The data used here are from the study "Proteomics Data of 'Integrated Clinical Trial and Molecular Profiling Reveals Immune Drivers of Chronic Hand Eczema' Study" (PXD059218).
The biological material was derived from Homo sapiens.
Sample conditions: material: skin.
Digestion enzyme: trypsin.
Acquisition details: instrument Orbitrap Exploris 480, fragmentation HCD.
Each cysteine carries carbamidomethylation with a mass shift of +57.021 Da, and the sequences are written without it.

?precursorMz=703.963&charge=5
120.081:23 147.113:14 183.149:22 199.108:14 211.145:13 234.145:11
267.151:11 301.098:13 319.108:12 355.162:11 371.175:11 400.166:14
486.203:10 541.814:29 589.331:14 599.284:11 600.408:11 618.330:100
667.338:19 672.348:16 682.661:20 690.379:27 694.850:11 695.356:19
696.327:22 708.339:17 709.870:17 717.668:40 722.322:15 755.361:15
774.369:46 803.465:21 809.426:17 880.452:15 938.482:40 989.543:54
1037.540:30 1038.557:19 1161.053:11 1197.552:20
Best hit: HLEQQEGQLEHLEHQEGQLGLPEQQVLQLK
Probability: 60%
Other contenders: anything else - 40%
Neutral mass: 3514.779 Da
Matched peaks:
ion	m/z
y1	147.113
internal PEQ	355.162
y9++	541.814
y5	600.408
b18+++	717.668
b19+++	755.361
b20+++	774.369
b20++	1161.053